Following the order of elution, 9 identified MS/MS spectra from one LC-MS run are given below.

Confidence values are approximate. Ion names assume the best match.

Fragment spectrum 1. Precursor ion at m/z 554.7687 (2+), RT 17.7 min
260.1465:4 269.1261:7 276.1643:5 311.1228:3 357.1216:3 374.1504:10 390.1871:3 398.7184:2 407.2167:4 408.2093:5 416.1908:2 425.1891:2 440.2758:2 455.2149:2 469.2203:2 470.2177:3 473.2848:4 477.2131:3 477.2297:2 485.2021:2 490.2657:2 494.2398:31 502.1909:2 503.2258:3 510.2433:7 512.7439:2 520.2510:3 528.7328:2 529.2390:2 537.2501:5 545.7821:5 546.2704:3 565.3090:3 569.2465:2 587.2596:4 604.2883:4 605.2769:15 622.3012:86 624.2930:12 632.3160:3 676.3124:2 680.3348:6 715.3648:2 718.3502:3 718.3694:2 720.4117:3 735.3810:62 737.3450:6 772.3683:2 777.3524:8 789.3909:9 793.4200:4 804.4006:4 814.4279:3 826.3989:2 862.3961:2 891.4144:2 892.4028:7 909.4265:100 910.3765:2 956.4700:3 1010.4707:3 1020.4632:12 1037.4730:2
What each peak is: y2+ = 276.1643, y4+ = 494.2398, y5+ = 622.3012, y6+ = 735.3810, y7+ = 909.4265, y7++ = 455.2149, y8+ = 1037.4730, b3+ = 374.1504, y3-NH3+ = 390.1871, y4-NH3+ = 477.2131, y5-H2O+ = 604.2883, y5-NH3+ = 605.2769, y6-NH3+ = 718.3502, y7-H2O+ = 891.4144, y7-NH3+ = 892.4028, y8-NH3+ = 1020.4632, y8-H2O++ = 510.2433, b3-NH3+ = 357.1216, b4-H2O+ = 469.2203, internal-C[Propionamide]IQS = 503.2258
Candidate: AQC[Propionamide]IQSMTR
Est. probability: 99%
Also possible: none found
Modified residues: propionamide on C3
Formula: C43H77N15O15S2
Calculated monoisotopic mass: 1107.5165 Da
Taxon: Homo sapiens
Measured neutral mass: 1107.523 Da
Stretches of unproven order: S6-M7, T8-R9

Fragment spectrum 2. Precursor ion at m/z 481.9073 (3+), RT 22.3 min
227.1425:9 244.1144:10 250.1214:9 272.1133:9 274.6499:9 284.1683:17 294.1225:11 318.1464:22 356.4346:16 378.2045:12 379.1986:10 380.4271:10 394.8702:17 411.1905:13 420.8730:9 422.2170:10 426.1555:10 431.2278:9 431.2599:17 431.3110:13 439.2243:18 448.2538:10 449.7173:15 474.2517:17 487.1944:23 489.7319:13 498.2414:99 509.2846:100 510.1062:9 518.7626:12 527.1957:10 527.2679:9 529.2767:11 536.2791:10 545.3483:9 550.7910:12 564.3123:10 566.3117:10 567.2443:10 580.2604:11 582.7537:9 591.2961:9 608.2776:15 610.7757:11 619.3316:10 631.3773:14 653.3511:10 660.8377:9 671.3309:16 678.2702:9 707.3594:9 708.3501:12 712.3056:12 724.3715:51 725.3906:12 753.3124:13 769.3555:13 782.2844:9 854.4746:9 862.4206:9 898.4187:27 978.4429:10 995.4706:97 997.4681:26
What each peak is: y2+ = 284.1683, y4+ = 509.2846, y6+ = 724.3715, y7+ = 898.4187, y7++ = 449.7173, y8+ = 995.4706, y8++ = 498.2414, y6-NH3+ = 707.3594, y8-NH3+ = 978.4429, y8-NH3++ = 489.7319, b3-H2O+ = 318.1464, b4-H2O+ = 431.2278, internal-PC[Propionamide]SQ = 487.1944, internal-PC[Propionamide]SQPQ = 712.3056
Candidate: FTSIPC[Propionamide]SQPQHK
Est. probability: 90%
Also possible: none found
Modified residues: propionamide on C6
Formula: C63H98N18O19S
Calculated monoisotopic mass: 1442.6976 Da
Taxon: Homo sapiens
Measured neutral mass: 1442.700 Da
Stretches of unproven order: F1-I4, S7-Q8, P9-Q10, H11-K12

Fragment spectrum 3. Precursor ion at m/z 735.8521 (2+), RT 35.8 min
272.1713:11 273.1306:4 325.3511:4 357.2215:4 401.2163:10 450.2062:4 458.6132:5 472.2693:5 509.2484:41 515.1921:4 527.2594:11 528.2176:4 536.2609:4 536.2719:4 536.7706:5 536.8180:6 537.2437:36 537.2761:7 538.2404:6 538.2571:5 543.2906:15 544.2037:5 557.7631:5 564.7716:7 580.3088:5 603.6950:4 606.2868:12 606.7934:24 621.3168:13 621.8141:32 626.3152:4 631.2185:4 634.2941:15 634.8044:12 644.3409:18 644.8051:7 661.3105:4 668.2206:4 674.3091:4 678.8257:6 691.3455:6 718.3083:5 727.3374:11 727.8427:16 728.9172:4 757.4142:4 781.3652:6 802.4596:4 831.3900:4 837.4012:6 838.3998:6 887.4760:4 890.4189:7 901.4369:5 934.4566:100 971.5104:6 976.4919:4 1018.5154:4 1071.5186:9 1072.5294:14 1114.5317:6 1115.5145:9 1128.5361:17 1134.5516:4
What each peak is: y6+ = 837.4012, y7+ = 934.4566, y8+ = 1071.5186, y8++ = 536.2609, y9+ = 1128.5361, y9++ = 564.7716, y10++ = 621.3168, y11++ = 678.8257, b5+ = 537.2437, b6+ = 634.2941, b7+ = 781.3652, a5+ = 509.2484, p-NH3++ = 727.3374, p-NH3++ M+1 = 727.8427, y6+ M+1 = 838.3998
Candidate: NDLGHPFC[Propionamide]NNLR
Est. probability: 99%
Also possible: none found
Modified residues: propionamide on C8
Formula: C62H95N21O19S
Calculated monoisotopic mass: 1469.6834 Da
Taxon: Homo sapiens
Measured neutral mass: 1469.690 Da
Stretches of unproven order: C8-R12

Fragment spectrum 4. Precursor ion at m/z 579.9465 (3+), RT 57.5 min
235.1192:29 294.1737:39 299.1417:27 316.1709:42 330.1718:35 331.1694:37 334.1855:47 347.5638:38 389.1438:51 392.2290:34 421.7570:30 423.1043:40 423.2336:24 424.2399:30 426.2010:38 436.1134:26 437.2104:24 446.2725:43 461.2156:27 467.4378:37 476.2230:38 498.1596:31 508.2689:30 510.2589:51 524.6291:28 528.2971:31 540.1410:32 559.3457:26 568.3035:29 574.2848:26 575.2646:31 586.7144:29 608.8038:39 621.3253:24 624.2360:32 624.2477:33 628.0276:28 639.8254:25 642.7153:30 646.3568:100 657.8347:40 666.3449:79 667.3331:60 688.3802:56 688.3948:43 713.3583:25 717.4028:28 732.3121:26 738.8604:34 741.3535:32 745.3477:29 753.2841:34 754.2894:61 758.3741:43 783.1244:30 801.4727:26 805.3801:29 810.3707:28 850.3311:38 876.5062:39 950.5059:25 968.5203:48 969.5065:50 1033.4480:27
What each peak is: y4+ = 508.2689, y6+ = 758.3741, y8+ = 968.5203, y11++ = 666.3449, y13++ = 805.3801, y6-NH3+ = 741.3535, y8-H2O+ = 950.5059, y10-H2O++ = 608.8038, y11-NH3++ = 657.8347, b3-H2O+ = 389.1438, b5-NH3+ = 624.2360, b6-NH3+ = 753.2841, b7-NH3+ = 850.3311, internal-PHEP = 461.2156
Candidate: QYDPHEPISYDVFK
Est. probability: 90%
Also possible: none found
Modified residues: none
Formula: C81H112N18O25
Calculated monoisotopic mass: 1736.8046 Da
Taxon: Homo sapiens
Measured neutral mass: 1736.818 Da
Stretches of unproven order: Y2-D3, P4-E6, P7-I8, S9-Y10, D11-K14

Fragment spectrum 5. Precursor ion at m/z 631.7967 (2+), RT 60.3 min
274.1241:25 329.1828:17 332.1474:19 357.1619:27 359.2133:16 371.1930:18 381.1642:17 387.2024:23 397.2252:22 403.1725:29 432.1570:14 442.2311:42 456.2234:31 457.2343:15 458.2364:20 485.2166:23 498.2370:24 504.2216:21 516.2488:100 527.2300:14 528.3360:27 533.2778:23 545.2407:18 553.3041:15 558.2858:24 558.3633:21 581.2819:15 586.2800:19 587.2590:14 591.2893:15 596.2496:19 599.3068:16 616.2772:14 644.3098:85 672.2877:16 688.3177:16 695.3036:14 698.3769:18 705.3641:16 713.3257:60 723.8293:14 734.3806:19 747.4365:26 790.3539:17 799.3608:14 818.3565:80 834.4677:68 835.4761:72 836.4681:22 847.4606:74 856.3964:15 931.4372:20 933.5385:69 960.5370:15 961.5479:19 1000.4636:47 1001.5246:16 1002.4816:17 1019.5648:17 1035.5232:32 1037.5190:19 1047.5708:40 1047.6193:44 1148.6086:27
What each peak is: y3+ = 332.1474, b3+ = 274.1241, b4+ = 387.2024, b5+ = 516.2488, b6+ = 644.3098, b7+ = 818.3565, b8+ = 931.4372, b5-H2O+ = 498.2370, b9-H2O+ = 1000.4636, a4+ = 359.2133, internal-LEQ = 371.1930, internal-EQC[Propionamide] = 432.1570, internal-ALEQ = 442.2311, internal-LEQC[Propionamide] = 545.2407
Candidate: MAALEQC[Propionamide]LSEP
Est. probability: 99%
Also possible: none found
Modified residues: propionamide on C7
Formula: C52H87N13O19S2
Calculated monoisotopic mass: 1261.5683 Da
Taxon: Homo sapiens
Measured neutral mass: 1261.579 Da
Stretches of unproven order: M1-A3, S9-P11

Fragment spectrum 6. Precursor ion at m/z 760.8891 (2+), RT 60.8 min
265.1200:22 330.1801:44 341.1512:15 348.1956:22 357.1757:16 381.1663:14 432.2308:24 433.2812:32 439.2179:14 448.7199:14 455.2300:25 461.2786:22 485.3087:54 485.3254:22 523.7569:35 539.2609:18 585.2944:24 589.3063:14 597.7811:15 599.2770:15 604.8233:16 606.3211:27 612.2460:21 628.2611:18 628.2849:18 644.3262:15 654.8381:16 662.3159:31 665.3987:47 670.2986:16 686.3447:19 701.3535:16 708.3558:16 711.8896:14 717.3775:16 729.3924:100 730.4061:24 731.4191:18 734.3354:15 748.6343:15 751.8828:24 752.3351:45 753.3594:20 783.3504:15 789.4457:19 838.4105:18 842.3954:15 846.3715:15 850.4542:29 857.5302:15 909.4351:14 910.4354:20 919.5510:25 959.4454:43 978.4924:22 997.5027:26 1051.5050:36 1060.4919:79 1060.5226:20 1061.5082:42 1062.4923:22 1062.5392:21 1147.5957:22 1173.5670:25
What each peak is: y4+ = 485.3087, y6+ = 729.3924, y8+ = 959.4454, y9+ = 1060.4919, y10+ = 1173.5670, b3+ = 348.1956, b4+ = 461.2786, y6-CH4SO+ = 665.3987, b3-H2O+ = 330.1801, a4+ = 433.2812, p-H2O++ = 751.8828, internal-PM[Oxidation]PL = 455.2300
Candidate: ISFITDDPM[Oxidation]PLQK
Est. probability: 90%
Also possible: none found
Modified residues: oxidation on M9
Formula: C68H109N15O22S
Calculated monoisotopic mass: 1519.7592 Da
Taxon: Homo sapiens
Measured neutral mass: 1519.764 Da
Stretches of unproven order: I1-F3, P8-M9, P10-K13

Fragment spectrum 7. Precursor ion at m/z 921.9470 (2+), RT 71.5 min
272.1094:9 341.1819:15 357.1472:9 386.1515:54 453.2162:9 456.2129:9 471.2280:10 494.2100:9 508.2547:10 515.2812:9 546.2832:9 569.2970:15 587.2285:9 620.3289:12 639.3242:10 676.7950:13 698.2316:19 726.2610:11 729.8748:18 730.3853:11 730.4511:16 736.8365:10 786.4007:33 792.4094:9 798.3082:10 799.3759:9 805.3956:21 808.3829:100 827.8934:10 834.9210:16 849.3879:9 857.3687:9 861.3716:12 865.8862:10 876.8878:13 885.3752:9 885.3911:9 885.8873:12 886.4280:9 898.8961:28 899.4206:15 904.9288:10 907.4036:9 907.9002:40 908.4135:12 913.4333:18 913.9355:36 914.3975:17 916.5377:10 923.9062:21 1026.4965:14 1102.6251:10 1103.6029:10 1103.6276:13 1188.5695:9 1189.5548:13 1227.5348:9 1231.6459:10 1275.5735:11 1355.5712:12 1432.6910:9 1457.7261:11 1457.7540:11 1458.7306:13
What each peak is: y6+ = 730.4511, y8+ = 916.5377, y10+ = 1102.6251, y11+ = 1231.6459, y13+ = 1457.7540, y14++ = 786.4007, y15++ = 834.9210, b2+ = 272.1094, b3+ = 386.1515, b7+ = 798.3082, b12+ = 1355.5712, p-NH3++ = 913.4333, p-NH3++ M+1 = 913.9355, y10+ M+1 = 1103.6276
Candidate: C[Propionamide]PNPEEGESVLELSLR
Est. probability: 99%
Also possible: none found
Modified residues: propionamide on C1
Formula: C77H127N21O29S
Calculated monoisotopic mass: 1841.8829 Da
Taxon: Homo sapiens
Measured neutral mass: 1841.879 Da
Stretches of unproven order: P4-E5, S9-V10, L11-E12, L13-R16

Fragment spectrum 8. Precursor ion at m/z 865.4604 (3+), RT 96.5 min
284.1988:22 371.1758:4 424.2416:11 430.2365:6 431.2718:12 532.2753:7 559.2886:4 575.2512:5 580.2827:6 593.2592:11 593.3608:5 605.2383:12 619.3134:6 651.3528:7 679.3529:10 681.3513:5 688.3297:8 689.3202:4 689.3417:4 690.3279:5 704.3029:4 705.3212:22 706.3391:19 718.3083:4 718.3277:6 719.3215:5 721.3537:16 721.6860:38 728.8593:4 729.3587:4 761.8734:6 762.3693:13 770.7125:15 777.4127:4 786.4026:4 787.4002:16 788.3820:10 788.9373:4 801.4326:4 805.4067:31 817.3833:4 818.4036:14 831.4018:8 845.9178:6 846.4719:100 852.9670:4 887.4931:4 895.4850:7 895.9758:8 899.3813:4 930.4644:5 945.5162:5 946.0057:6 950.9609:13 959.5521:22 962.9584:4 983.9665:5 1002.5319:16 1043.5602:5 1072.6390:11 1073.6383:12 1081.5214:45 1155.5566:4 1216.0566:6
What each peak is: y8+ = 846.4719, y9+ = 959.5521, y10+ = 1072.6390, y11++ = 593.3608, y16++ = 895.4850, b5+ = 593.2592, b6+ = 706.3391, b7+ = 805.4067, b5-H2O+ = 575.2512, b6-H2O+ = 688.3297, b6-NH3+ = 689.3202, b7-H2O+ = 787.4002, b7-NH3+ = 788.3820, a7+ = 777.4127, y10+ M+1 = 1073.6383
Candidate: ESVNYLVSQQNM[Oxidation]LLIPASFSPLK
Est. probability: 90%
Also possible: none found
Modified residues: oxidation on M12
Formula: C117H188N28O36S
Calculated monoisotopic mass: 2593.3462 Da
Taxon: Homo sapiens
Measured neutral mass: 2593.359 Da
Stretches of unproven order: E1-Y5, S8-M12, P16-K23

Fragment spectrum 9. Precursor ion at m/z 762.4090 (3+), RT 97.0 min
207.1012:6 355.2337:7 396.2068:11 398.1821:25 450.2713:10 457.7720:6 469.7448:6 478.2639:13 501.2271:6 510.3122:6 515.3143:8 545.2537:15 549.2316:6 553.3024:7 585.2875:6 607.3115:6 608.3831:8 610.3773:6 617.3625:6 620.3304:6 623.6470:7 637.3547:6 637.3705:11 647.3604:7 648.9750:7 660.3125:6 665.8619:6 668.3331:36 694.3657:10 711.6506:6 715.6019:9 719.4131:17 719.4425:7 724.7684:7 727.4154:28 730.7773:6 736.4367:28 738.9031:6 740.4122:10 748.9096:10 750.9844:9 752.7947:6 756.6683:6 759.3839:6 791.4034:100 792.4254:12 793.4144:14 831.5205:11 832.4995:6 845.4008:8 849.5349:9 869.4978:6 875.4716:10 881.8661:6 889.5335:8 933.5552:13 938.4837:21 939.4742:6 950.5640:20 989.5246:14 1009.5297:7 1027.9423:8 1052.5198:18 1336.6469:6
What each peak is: y5+ = 607.3115, y6+ = 694.3657, y7+ = 791.4034, y7++ = 396.2068, y8+ = 938.4837, y8++ = 469.7448, y9+ = 1052.5198, y11++ = 668.3331, b7+ = 637.3705, b8+ = 736.4367, b9+ = 849.5349, b10+ = 950.5640, y7-CH4SO+ = 727.4154, b5-NH3+ = 478.2639, b7-NH3+ = 620.3304, b8-NH3+ = 719.4131, b9-H2O+ = 831.5205, b9-NH3+ = 832.4995, b10-NH3+ = 933.5552, internal-AAVI = 355.2337, internal-PWN = 398.1821, internal-PWNF = 545.2537
Candidate: QPIGVAAVITPWNFPSAM[Oxidation]ITR
Est. probability: 90%
Also possible: none found
Modified residues: oxidation on M18
Formula: C105H165N27O28S
Calculated monoisotopic mass: 2284.2038 Da
Taxon: Homo sapiens
Measured neutral mass: 2284.205 Da
Stretches of unproven order: Q1-A7, P11-W12, A17-R21

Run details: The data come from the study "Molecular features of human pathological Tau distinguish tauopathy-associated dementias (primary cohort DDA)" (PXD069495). Source organism: Homo sapiens. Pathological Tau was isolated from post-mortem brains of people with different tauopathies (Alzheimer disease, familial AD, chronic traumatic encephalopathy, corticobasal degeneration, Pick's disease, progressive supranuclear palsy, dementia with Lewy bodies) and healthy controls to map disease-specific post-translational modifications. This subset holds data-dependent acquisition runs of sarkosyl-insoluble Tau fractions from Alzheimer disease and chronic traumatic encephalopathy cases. Recorded for this sample: material: cerebral cortex; clinical group: Alzheimer disease; extract: sarkosyl-insoluble fraction. enzyme=trypsin. Source instrument: timsTOF Pro.